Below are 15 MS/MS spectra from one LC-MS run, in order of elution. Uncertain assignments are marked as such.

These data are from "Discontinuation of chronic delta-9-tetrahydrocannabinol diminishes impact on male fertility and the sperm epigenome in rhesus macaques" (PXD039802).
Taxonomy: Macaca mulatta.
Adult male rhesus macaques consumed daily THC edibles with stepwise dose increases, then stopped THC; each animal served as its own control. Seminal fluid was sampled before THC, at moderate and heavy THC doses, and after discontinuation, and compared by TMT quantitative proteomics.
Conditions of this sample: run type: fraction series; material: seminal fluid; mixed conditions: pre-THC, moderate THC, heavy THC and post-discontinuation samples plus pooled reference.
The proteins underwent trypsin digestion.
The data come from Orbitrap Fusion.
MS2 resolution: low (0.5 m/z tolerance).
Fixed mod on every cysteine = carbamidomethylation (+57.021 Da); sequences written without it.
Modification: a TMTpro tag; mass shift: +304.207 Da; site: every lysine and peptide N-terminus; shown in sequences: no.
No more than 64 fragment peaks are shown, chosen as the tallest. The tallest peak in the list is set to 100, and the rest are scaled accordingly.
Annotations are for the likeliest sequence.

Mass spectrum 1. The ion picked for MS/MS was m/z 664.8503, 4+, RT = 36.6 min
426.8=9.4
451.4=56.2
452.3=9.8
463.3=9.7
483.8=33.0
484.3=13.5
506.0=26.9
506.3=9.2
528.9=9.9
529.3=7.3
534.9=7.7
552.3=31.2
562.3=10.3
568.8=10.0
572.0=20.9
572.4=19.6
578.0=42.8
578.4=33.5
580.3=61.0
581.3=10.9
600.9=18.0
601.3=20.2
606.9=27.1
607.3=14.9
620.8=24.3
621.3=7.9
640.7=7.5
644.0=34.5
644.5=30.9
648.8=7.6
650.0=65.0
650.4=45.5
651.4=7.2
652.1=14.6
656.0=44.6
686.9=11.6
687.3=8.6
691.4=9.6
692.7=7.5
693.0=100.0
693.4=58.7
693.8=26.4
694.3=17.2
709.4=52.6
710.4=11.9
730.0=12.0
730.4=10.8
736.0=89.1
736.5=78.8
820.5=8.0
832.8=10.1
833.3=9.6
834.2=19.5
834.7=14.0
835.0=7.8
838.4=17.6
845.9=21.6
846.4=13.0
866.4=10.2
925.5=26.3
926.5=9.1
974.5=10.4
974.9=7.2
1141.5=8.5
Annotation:
b2++: 426.8
y1: 451.4
y1 isotope: 452.3
b3++: 483.8
b4++: 552.3
y2-H2O or y7-H2O++: 562.3
y2: 580.3
y2 isotope: 581.3
b5++: 620.8
y13+++: 640.7
b11+++: 650.0
y3-H2O: 691.4
b12+++: 693.0
y3: 709.4
y3 isotope: 710.4
y4-H2O: 820.5
y4: 838.4
y11++: 845.9
b9++: 866.4
y5: 925.5
y5 isotope: 926.5
b11++: 974.5
y7: 1141.5
Call: KN[Deamidated]NHHFQSESEEEK (favoured) / KNN[Deamidated]HHFQSESEEEK (outside chance)
The doubt is over which residue is modified.

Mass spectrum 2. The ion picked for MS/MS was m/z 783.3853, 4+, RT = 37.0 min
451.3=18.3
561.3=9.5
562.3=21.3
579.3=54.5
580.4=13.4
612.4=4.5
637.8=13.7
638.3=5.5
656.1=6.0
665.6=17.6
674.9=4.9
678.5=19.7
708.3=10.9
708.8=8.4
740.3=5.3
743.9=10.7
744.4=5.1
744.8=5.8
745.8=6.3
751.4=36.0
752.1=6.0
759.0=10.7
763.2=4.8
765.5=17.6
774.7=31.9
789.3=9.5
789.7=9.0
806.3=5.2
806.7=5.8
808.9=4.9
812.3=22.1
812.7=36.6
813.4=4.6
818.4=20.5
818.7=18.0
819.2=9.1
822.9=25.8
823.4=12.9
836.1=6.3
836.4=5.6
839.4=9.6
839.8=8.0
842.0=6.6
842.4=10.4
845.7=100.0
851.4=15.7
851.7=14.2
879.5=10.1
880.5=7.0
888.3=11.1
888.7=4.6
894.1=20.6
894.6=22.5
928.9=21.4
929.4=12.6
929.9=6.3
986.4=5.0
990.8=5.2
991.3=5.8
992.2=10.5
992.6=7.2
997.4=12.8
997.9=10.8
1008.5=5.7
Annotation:
y1: 451.3
y2: 579.3
y2 isotope: 580.4
b3: 612.4
y3: 678.5
b4: 740.3
y10++: 743.9
b17+++: 751.4
b11++: 759.0
y4: 765.5
b12++: 822.9
y5: 879.5
y5 isotope: 880.5
b14++: 928.9
b15++: 997.4
y6: 1008.5
Call: GSYQSSSTEERQPN[Deamidated]HEENSVQK (favoured) / GSYQSSSTEERQ[Deamidated]PNHEENSVQK (outside chance)
The doubt is over which residue is modified.

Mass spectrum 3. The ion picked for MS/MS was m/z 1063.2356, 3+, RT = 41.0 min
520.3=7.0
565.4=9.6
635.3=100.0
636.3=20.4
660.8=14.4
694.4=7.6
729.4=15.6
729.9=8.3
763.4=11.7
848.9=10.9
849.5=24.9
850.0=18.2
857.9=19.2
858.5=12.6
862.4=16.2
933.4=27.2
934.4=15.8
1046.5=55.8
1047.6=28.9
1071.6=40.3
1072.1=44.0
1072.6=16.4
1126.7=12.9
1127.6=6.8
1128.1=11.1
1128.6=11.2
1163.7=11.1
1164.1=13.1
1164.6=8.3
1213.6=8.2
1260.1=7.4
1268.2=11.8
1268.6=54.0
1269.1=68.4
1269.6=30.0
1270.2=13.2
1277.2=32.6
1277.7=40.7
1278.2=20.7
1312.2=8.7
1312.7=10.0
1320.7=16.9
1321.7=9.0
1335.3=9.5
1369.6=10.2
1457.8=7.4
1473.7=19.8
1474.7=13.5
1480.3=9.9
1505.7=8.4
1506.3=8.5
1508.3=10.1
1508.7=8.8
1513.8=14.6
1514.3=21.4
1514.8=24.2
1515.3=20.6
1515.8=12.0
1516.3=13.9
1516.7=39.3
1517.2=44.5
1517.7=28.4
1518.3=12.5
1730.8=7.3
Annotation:
b2: 520.3
y2: 565.4
b3: 635.3
b3 isotope: 636.3
y6++: 660.8
y3: 694.4
y7++: 729.4
b4: 763.4
y9++: 857.9
b5: 862.4
b6: 933.4
b7: 1046.5
b7 isotope: 1047.6
y13++: 1072.1
y4: 1126.7
y4 isotope: 1127.6
y14++: 1128.6
y15++: 1164.1
b9-NH3 or y16++: 1213.6
y17-H2O++: 1268.2
y17++: 1277.7
b18++: 1312.2
y6: 1320.7
y6 isotope: 1321.7
b19++: 1369.6
y7: 1457.8
b11: 1473.7
b11 isotope: 1474.7
b13: 1730.8
Call: SQN[Deamidated]QVAIPSQDQEHGHKENK (probable) / SQ[Deamidated]NQVAIPSQDQEHGHKENK (outside chance)
The doubt is over which residue is modified.
Calculated mass: 3186.6839 Da
Precursor error: +0.3 ppm
Cleavages seen: 13 of 19

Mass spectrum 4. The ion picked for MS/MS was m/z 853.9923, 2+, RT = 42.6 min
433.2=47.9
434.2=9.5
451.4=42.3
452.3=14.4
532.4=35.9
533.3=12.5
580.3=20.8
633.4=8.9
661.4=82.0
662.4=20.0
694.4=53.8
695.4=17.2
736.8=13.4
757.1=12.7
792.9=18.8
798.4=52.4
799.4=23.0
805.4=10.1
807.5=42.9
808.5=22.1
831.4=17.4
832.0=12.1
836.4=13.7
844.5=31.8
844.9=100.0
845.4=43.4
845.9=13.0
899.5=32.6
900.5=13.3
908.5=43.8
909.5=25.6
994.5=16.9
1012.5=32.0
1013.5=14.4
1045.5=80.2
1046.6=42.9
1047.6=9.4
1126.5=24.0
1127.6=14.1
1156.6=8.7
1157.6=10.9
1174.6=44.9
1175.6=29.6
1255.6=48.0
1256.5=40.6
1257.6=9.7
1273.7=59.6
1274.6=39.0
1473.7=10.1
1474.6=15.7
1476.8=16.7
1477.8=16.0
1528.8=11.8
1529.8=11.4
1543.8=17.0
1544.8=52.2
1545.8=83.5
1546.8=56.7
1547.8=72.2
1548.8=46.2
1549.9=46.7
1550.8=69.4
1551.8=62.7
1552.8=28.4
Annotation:
b1: 433.2
y1: 451.4
y1 isotope: 452.3
b2: 532.4
b2 isotope: 533.3
y2: 580.3
a3: 633.4
b3: 661.4
b3 isotope: 662.4
y3: 694.4
y3 isotope: 695.4
b4: 798.4
b4 isotope: 799.4
y4: 807.5
y4 isotope: 808.5
precursor-H2O++: 844.5
precursor-NH3++: 845.4
b5: 899.5
b5 isotope: 900.5
y5: 908.5
y5 isotope: 909.5
b6-H2O: 994.5
b6: 1012.5
b6 isotope: 1013.5
y6: 1045.5
y6 isotope: 1046.6
b7: 1126.5
b7 isotope: 1127.6
y7-H2O: 1156.6
y7-NH3: 1157.6
y7: 1174.6
y7 isotope: 1175.6
b8: 1255.6
b8 isotope: 1256.5
y8: 1273.7
y8 isotope: 1274.6
Call: QVEHTLNEK as its M+1 isotope (secure)
Calculated mass: 1704.9656 Da
Cleavages seen: 8 of 8

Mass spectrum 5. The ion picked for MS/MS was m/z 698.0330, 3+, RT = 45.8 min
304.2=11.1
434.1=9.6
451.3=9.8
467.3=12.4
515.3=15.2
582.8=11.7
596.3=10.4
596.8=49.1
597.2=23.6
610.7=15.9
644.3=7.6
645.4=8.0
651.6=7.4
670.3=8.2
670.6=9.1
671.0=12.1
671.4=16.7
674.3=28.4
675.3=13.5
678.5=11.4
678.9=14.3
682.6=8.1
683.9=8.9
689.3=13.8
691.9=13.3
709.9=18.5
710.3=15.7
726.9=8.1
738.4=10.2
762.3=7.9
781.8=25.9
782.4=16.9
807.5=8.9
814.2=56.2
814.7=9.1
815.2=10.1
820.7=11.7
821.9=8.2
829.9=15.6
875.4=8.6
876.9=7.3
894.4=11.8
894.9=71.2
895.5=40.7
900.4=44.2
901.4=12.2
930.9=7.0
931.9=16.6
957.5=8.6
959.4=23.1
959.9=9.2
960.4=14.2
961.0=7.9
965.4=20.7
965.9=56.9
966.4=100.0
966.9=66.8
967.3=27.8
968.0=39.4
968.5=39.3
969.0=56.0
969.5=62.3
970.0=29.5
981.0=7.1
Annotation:
y2: 304.2
b1: 434.1
b3++: 515.3
b4++: 596.8
b2: 597.2
b5++: 645.4
y6: 674.3
y6 isotope: 675.3
b6++: 709.9
b7++: 738.4
b8++: 781.8
y11++: 829.9
b10++: 894.9
y8: 900.4
y8 isotope: 901.4
b11++: 959.4
Call: EYKYPEGSPEER (secure)
Calculated mass: 2091.0770 Da
Precursor error: +0.1 ppm
Cleavages seen: 10 of 11
Peptide ends: one end was not made by the enzyme

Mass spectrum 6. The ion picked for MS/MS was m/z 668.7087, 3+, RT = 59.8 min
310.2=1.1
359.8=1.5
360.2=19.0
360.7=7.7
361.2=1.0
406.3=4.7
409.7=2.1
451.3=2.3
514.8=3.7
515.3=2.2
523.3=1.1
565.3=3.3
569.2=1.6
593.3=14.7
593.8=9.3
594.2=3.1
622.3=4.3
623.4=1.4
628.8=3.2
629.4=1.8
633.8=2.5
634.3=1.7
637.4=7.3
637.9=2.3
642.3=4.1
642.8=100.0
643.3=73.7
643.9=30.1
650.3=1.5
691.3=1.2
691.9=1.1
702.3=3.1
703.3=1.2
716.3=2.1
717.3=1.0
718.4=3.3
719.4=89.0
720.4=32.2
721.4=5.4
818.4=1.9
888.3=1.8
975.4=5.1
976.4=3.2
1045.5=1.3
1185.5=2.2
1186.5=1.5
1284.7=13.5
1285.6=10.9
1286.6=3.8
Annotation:
y4++: 360.2
a1: 406.3
y5++: 409.7
y1: 451.3
y7++: 514.8
y2: 565.3
b9++: 593.3
y3: 622.3
y3 isotope: 623.4
b10-H2O++: 633.8
b10++: 642.8
y4-NH3: 702.3
y4-NH3 isotope: 703.3
b4: 716.3
b4 isotope: 717.3
y4: 719.4
y4 isotope: 720.4
y5: 818.4
b7: 975.4
b7 isotope: 976.4
b9: 1185.5
b9 isotope: 1186.5
b10: 1284.7
b10 isotope: 1285.6
Call: EGPQGDSPLVPGNK as its M+1 isotope (secure)
Calculated mass: 2002.0980 Da
Cleavages seen: 7 of 13

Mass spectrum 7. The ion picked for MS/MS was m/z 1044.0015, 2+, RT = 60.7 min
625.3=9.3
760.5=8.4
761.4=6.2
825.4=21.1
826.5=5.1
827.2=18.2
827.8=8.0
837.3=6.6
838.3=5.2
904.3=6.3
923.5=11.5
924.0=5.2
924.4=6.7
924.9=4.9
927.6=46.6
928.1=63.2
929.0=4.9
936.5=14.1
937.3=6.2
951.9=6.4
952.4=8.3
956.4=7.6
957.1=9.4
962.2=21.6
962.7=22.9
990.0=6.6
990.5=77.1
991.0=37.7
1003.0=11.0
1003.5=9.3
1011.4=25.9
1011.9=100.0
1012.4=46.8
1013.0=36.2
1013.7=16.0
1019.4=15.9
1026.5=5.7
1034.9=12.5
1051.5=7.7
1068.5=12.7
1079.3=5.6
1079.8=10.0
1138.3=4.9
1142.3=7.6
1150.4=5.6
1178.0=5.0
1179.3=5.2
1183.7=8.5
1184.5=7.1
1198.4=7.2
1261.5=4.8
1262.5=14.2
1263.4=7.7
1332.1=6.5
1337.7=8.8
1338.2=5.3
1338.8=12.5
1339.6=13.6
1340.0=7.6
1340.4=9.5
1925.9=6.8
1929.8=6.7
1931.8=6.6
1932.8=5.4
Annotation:
y3: 625.3
y5: 825.4
y5 isotope: 826.5
b4: 904.3
y6-NH3: 923.5
b5: 1019.4
precursor-H2O++: 1034.9
y7-NH3: 1051.5
y7: 1068.5
y8: 1183.7
y8 isotope: 1184.5
b7: 1262.5
b7 isotope: 1263.4
Call: YM[Oxidation]CEN[Deamidated]QDSISSK (outside chance)

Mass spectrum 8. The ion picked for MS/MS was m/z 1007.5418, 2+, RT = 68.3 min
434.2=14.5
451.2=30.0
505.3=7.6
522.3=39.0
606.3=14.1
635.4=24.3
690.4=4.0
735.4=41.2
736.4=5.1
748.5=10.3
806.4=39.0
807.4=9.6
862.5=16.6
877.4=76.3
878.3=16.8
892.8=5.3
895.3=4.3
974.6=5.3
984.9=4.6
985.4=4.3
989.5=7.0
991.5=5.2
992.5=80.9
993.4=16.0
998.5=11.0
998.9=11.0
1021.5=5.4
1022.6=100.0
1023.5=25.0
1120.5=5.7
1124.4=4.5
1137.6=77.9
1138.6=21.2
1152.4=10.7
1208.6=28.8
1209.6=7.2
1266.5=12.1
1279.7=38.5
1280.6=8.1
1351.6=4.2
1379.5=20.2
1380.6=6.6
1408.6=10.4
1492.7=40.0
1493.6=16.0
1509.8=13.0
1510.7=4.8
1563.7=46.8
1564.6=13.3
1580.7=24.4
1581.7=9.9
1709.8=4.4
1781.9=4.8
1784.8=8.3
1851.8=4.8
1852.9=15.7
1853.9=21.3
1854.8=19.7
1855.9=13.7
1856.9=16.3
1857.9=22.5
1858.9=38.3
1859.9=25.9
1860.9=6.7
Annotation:
b1: 434.2
y1: 451.2
y2: 522.3
b3: 606.3
y3: 635.4
b4: 735.4
b4 isotope: 736.4
y4: 748.5
b5: 806.4
b5 isotope: 807.4
y5: 862.5
b6: 877.4
b6 isotope: 878.3
b7-H2O: 974.6
b7: 992.5
b7 isotope: 993.4
precursor-H2O++: 998.5
y6: 1022.6
y6 isotope: 1023.5
y7-NH3: 1120.5
a8: 1124.4
y7: 1137.6
y7 isotope: 1138.6
b8: 1152.4
y8: 1208.6
y8 isotope: 1209.6
b9: 1266.5
y9: 1279.7
y9 isotope: 1280.6
a10: 1351.6
b10: 1379.5
b10 isotope: 1380.6
y10: 1408.6
b11: 1492.7
b11 isotope: 1493.6
y11: 1509.8
y11 isotope: 1510.7
b12: 1563.7
b12 isotope: 1564.6
y12: 1580.7
y12 isotope: 1581.7
Call: EATEAAN[Deamidated]CNLLAK (secure)
Calculated mass: 2013.0698 Da
Precursor error: -0.4 ppm
Cleavages seen: 12 of 12

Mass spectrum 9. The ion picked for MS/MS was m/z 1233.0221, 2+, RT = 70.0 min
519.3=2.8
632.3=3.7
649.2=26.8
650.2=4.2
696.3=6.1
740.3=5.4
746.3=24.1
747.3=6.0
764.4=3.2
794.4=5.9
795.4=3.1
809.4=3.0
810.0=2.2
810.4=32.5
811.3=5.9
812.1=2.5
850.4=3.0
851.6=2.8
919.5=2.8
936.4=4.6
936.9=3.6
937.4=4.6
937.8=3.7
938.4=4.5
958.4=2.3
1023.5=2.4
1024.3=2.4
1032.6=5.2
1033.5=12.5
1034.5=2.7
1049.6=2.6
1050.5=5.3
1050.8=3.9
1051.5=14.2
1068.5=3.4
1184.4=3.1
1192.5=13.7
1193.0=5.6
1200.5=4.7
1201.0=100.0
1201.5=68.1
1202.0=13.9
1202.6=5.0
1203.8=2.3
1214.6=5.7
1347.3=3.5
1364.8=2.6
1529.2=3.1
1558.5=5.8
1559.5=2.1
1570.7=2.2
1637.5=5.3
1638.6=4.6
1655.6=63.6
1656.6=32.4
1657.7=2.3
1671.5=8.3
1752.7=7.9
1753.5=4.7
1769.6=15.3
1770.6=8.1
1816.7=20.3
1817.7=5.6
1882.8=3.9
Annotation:
y5: 649.2
y5 isotope: 650.2
b3: 696.3
y6-H2O: 746.3
y6: 764.4
b4: 810.4
b4 isotope: 811.3
y9: 1184.4
y10: 1347.3
y12: 1558.5
y12 isotope: 1559.5
b10: 1570.7
y13-H2O: 1637.5
y13: 1655.6
y13 isotope: 1656.6
y14: 1769.6
y14 isotope: 1770.6
b12: 1816.7
b12 isotope: 1817.7
y15: 1882.8
Call: M[Oxidation]MLNPPNYCEMDGQCER (favoured) / MM[Oxidation]LNPPNYCEMDGQCER (outside chance)
The doubt is over which residue is modified.

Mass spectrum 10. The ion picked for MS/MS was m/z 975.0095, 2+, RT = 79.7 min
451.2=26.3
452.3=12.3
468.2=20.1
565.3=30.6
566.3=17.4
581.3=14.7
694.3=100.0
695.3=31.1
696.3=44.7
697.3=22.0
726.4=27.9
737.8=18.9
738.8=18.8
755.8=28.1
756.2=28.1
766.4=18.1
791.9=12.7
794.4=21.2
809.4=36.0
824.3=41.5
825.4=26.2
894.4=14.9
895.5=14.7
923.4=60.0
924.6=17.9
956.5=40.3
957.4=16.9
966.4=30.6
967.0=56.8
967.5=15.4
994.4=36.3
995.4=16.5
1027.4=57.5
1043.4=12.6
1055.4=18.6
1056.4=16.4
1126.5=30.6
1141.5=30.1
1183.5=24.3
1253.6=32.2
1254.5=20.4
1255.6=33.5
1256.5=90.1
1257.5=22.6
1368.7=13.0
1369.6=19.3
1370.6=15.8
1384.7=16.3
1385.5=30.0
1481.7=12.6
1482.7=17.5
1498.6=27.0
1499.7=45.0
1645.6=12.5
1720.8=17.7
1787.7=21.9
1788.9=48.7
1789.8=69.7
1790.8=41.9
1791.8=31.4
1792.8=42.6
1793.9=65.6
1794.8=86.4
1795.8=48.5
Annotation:
y1: 451.2
b1: 468.2
b2: 581.3
b3: 696.3
b3 isotope: 697.3
y3: 766.4
y4: 894.4
precursor-H2O++: 966.4
b6: 1055.4
b7: 1183.5
y7: 1253.6
y7 isotope: 1254.5
y8: 1368.7
b8: 1369.6
b8 isotope: 1370.6
y9 or b9-NH3: 1481.7
b9: 1498.6
Call: YLDETEQWEK (probable)
Calculated mass: 1948.0075 Da
Precursor error: -1.6 ppm
Cleavages seen: 7 of 9
Peptide ends: one end was not made by the enzyme

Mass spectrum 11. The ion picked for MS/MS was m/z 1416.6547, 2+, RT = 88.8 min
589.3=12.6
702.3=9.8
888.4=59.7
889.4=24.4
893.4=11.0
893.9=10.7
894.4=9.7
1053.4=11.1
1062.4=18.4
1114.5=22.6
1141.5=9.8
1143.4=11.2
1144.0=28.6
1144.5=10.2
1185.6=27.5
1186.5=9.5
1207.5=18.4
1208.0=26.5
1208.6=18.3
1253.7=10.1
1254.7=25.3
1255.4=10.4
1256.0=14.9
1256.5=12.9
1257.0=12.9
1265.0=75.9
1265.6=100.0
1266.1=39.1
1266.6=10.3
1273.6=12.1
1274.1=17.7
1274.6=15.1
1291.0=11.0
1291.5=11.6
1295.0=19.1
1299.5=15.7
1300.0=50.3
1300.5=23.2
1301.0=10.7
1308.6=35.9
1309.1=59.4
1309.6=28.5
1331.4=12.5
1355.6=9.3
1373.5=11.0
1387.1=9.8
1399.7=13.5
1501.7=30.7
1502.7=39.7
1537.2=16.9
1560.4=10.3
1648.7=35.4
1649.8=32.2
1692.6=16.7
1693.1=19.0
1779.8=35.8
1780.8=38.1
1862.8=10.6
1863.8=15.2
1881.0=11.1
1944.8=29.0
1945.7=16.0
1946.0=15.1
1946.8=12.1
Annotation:
b2: 589.3
b3: 702.3
b5: 888.4
b5 isotope: 889.4
y9: 1053.4
b7: 1114.5
b17++: 1143.4
b8: 1185.6
b8 isotope: 1186.5
b18++: 1207.5
b9-H2O: 1254.7
b19++: 1265.0
b20++: 1309.1
y11: 1331.4
b10-H2O: 1355.6
b10: 1373.5
b11: 1501.7
b12: 1648.7
b12 isotope: 1649.8
b13: 1779.8
b13 isotope: 1780.8
b14-H2O: 1862.8
b14-NH3: 1863.8
y17: 1944.8
y17 isotope: 1945.7
Call: FHLGEPEASTQFMTQNYQDSPT (secure)
Calculated mass: 2831.3033 Da
Precursor error: -3.0 ppm
Cleavages seen: 13 of 21
Peptide ends: one end was not made by the enzyme

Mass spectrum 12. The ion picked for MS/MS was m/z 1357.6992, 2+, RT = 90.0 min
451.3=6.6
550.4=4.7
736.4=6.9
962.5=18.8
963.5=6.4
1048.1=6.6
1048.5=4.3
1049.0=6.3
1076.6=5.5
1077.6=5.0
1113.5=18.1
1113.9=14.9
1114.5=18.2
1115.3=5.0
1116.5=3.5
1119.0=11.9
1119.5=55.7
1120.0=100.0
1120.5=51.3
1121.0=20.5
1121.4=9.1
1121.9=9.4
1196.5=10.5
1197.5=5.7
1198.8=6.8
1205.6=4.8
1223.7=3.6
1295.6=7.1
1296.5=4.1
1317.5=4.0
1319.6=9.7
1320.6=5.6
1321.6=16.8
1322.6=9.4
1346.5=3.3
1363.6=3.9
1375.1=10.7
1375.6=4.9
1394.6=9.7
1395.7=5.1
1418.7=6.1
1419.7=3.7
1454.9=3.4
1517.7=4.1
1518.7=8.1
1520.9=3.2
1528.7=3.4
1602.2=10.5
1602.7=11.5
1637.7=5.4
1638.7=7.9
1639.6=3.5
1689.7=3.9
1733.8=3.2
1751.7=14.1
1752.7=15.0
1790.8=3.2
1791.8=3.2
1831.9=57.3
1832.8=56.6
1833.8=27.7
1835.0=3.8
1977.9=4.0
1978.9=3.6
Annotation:
y1: 451.3
y2: 550.4
y3: 736.4
y5: 962.5
y5 isotope: 963.5
y6: 1076.6
b8: 1196.5
b8 isotope: 1197.5
y7: 1205.6
b9: 1295.6
b9 isotope: 1296.5
y8: 1319.6
y8 isotope: 1320.6
b10: 1394.6
b10 isotope: 1395.7
y9: 1418.7
y9 isotope: 1419.7
y10: 1517.7
b12: 1637.7
y12: 1689.7
b13-H2O: 1733.8
b13: 1751.7
b13 isotope: 1752.7
y13: 1790.8
y13 isotope: 1791.8
b14-NH3: 1831.9
b14-NH3 isotope: 1832.8
b15: 1977.9
b15 isotope: 1978.9
Call: EWTTTTGDVVNENPEWVK as its M+1 isotope (secure)
Calculated mass: 2712.3892 Da
Cleavages seen: 11 of 17

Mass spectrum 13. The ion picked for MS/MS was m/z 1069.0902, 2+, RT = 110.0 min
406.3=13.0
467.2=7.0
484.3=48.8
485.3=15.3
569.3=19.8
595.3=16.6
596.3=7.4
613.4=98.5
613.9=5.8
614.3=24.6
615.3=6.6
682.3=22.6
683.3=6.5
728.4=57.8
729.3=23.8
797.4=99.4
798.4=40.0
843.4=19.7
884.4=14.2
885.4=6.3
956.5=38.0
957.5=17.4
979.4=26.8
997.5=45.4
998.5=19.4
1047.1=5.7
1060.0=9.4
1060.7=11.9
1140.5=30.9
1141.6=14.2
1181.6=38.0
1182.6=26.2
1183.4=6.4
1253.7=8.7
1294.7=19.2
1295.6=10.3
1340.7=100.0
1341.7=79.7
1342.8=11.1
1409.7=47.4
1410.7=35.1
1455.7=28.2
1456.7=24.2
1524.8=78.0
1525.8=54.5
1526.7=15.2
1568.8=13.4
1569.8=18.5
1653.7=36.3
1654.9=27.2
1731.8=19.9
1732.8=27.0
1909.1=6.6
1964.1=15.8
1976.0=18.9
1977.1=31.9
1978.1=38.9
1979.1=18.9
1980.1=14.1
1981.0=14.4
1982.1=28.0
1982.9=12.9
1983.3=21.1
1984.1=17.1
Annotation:
b1: 406.3
y4-NH3: 467.2
y4: 484.3
y4 isotope: 485.3
b2: 569.3
y5-H2O: 595.3
y5: 613.4
b3: 682.3
b3 isotope: 683.3
y6: 728.4
y6 isotope: 729.3
b4: 797.4
b4 isotope: 798.4
y7: 843.4
b5: 884.4
b5 isotope: 885.4
y8: 956.5
y8 isotope: 957.5
b6-H2O: 979.4
b6: 997.5
b6 isotope: 998.5
precursor-H2O++: 1060.0
y10: 1140.5
y10 isotope: 1141.6
b8: 1181.6
b8 isotope: 1182.6
y11: 1253.7
b9: 1294.7
b9 isotope: 1295.6
y12: 1340.7
y12 isotope: 1341.7
b10: 1409.7
b10 isotope: 1410.7
y13: 1455.7
y13 isotope: 1456.7
b11: 1524.8
b11 isotope: 1525.8
y14: 1568.8
b12: 1653.7
b12 isotope: 1654.9
y15: 1731.8
b13-H2O: 1732.8
Call: TYIN[Deamidated]SLAILDDEPVIR (secure)
Calculated mass: 2136.1639 Da
Precursor error: +0.9 ppm
Cleavages seen: 11 of 15

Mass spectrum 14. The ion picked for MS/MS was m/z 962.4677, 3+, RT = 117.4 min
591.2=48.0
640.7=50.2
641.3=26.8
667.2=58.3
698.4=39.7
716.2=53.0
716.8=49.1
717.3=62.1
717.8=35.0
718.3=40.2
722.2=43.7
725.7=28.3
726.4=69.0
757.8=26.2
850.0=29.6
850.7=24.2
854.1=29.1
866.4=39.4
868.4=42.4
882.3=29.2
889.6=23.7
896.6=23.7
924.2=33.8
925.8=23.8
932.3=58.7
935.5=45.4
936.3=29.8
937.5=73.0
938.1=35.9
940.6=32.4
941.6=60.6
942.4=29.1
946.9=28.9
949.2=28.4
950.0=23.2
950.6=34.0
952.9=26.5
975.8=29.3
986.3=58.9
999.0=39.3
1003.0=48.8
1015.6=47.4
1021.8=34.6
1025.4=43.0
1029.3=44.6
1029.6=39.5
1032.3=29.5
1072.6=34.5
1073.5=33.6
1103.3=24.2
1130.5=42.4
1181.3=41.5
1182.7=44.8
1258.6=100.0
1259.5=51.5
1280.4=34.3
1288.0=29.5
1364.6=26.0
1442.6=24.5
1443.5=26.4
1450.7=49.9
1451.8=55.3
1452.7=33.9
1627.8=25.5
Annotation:
y6: 698.4
y14++ or b10++: 722.2
b11++: 757.8
b5: 866.4
y8: 868.4
b6: 937.5
y10: 1130.5
y12: 1258.6
y12 isotope: 1259.5
y14: 1442.6
b10: 1443.5
b12: 1627.8
Call: MSDN[Deamidated]LADEVYALGAFDGLHTVEGR (favoured)

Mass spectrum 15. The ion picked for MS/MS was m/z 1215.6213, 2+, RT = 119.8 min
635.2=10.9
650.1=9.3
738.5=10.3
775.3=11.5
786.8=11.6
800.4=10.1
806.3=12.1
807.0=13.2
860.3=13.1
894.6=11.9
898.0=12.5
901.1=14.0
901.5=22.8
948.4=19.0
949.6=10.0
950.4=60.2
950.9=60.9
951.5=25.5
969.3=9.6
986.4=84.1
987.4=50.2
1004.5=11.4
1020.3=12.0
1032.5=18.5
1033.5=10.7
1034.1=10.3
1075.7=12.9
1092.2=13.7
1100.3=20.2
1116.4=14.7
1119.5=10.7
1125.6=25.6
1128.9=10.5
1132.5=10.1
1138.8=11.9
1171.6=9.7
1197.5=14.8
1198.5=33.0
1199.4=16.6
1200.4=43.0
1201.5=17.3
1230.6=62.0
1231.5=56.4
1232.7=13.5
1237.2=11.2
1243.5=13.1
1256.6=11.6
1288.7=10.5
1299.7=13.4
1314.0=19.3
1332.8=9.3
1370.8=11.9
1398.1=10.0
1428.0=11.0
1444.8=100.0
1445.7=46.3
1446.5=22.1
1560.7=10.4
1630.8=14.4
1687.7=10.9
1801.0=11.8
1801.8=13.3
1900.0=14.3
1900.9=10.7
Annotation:
y7: 800.4
y9: 986.4
y9 isotope: 987.4
a8: 1032.5
y11: 1200.4
y11 isotope: 1201.5
b10: 1230.6
b10 isotope: 1231.5
y12: 1299.7
b12: 1444.8
b12 isotope: 1445.7
b14: 1630.8
b15: 1687.7
b16: 1801.0
b17: 1900.0
b17 isotope: 1900.9
Call: AIAANEADAVTLDAGLVYDAY (probable)
Calculated mass: 2429.2287 Da
Precursor error: -0.3 ppm
Cleavages seen: 7 of 20
Peptide ends: one end was not made by the enzyme